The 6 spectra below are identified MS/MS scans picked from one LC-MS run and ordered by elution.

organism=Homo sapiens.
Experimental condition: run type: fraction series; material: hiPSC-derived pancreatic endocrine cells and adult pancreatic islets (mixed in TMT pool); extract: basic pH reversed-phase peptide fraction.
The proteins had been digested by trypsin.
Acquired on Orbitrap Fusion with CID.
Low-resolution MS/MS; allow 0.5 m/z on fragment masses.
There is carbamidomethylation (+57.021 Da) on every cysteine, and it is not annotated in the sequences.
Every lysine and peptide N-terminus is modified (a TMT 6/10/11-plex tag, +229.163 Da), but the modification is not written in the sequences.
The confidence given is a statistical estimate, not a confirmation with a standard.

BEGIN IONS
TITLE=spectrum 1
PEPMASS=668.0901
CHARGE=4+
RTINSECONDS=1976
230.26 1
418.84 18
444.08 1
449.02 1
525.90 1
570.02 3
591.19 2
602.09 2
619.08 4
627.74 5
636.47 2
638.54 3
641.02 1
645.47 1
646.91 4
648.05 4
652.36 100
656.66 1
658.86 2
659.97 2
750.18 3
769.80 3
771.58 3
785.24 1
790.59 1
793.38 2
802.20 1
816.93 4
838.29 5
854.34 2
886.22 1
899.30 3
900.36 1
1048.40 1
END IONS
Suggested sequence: AYSSFNPAM[Oxidation]SDPNRPPCRK - 90%
Precursor mass error: +2.1 ppm
Explained intensity: 13%
Taxon: Homo sapiens
Precursor neutral mass: 2668.331 Da
Marked peaks:
ion	m/z
y8^3	418.84
y13^3	591.19
b6	899.30
b6 iso1	900.36

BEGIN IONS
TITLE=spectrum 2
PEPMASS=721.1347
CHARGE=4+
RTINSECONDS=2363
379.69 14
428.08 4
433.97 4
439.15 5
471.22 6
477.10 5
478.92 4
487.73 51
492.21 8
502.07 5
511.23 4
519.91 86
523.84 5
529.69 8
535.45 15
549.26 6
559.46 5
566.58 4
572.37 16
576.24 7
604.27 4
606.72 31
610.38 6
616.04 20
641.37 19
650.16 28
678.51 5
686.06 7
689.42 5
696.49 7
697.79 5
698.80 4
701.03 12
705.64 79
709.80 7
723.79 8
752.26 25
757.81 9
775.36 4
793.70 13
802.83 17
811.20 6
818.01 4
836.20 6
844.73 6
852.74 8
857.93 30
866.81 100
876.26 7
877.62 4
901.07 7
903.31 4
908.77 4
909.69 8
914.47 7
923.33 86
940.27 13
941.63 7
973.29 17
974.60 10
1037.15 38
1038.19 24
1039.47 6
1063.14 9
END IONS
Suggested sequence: KVAPQNDSFGTQLPPM[Oxidation]HQQQR - 99%
Precursor mass error: +0.9 ppm
Explained intensity: 43%
Taxon: Homo sapiens
Precursor neutral mass: 2880.510 Da
Marked peaks:
ion	m/z
y7	940.27
y8	1037.15
y18^2	1063.14
b3^2	379.69
b7^2	606.72
b8^2	650.16
b9^2	723.79
b10^2	752.26
b11^2	802.83
b12^2	866.81
b12-NH3^2 or b12-H2O^2	857.93
b13^2 or y7-NH3	923.33
y8 iso1	1038.19

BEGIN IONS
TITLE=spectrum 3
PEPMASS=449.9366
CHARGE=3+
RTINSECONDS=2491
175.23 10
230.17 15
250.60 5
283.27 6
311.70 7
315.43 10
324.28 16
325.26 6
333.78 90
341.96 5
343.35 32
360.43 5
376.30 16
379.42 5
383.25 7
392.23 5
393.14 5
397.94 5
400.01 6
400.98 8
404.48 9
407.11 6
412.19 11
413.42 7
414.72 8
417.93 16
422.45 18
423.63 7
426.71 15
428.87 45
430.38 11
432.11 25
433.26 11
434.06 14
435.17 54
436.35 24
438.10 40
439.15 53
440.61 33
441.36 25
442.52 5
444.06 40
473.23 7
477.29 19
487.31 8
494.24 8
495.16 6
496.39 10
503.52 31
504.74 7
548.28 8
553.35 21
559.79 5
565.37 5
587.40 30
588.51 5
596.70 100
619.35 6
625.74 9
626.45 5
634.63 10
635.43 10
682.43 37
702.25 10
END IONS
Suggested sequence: LPLETAYRR - 99%
Precursor mass error: +0.5 ppm
Explained intensity: 30%
Taxon: Homo sapiens
Precursor neutral mass: 1346.788 Da
Marked peaks:
ion	m/z
y1	175.23
y4	565.37
y4^2	283.27
y5^2	333.78
y8^2	503.52
b1	343.35
b3	553.35
b4	682.43
b8^2	587.40
y3-NH3	477.29
a1	315.43
parent-H2O^3	444.06

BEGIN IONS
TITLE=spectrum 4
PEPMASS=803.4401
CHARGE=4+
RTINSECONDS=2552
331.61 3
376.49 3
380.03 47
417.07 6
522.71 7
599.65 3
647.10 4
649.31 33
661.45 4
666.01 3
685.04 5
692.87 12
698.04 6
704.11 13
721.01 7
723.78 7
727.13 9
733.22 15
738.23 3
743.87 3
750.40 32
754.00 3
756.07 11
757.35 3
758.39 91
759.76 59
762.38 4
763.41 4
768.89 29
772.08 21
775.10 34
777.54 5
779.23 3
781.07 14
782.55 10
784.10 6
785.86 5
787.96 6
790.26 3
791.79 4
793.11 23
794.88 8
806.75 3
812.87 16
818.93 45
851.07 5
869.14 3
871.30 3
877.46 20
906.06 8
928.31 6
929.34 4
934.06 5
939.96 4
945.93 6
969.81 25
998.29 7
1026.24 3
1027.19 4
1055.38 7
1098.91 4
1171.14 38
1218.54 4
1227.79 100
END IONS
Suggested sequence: KTGSPGGPGVSGGSPAGGAGGGSSGLPPSTK - 99%
Precursor mass error: +2.0 ppm
Explained intensity: 26%
Taxon: Homo sapiens
Precursor neutral mass: 3209.731 Da
Marked peaks:
ion	m/z
y4	661.45
y5	758.39
y5^2	380.03
b10^2	649.31
b14^2	793.11
b18^2	934.06
b19^2	969.81

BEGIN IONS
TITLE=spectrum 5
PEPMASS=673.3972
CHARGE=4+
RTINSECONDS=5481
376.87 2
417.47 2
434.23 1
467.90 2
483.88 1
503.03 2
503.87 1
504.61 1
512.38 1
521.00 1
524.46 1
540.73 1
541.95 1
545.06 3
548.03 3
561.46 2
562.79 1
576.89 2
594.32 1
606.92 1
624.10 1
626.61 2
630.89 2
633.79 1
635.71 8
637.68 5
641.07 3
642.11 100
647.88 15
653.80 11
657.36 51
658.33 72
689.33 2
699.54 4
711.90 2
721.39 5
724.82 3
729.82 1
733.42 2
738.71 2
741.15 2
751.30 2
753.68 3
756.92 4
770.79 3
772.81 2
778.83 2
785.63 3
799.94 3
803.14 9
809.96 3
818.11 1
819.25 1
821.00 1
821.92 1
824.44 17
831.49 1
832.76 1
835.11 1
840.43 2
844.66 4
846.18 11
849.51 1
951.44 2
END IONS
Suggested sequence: LNRLPAAGVGDM[Oxidation]VM[Oxidation]ATVKK - 90%
Precursor mass error: +0.2 ppm
Explained intensity: 6%
Taxon: Homo sapiens
Precursor neutral mass: 2689.560 Da
Marked peaks:
ion	m/z
y8^2	699.54
y9^2	756.92
y10^2	785.63
b11^2	647.88

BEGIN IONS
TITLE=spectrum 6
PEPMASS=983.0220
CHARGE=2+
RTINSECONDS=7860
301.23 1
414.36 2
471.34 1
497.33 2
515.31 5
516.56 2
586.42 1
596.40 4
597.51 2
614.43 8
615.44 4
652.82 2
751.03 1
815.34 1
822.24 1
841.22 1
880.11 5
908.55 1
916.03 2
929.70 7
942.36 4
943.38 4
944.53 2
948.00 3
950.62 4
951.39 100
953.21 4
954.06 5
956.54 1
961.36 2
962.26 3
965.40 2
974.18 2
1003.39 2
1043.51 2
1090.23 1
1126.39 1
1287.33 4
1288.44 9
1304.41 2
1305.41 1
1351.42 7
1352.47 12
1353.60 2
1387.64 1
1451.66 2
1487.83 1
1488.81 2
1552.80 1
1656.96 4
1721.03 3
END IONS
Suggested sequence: ALTVPELTQQM[Oxidation]FDAR - 90%
Precursor mass error: +2.8 ppm
Explained intensity: 10%
Taxon: Homo sapiens
Precursor neutral mass: 1964.029 Da
Marked peaks:
ion	m/z
b2	414.36
b3	515.31
b4	614.43
b4-H2O	596.40
b4-H2O iso1	597.51
b4 iso1	615.44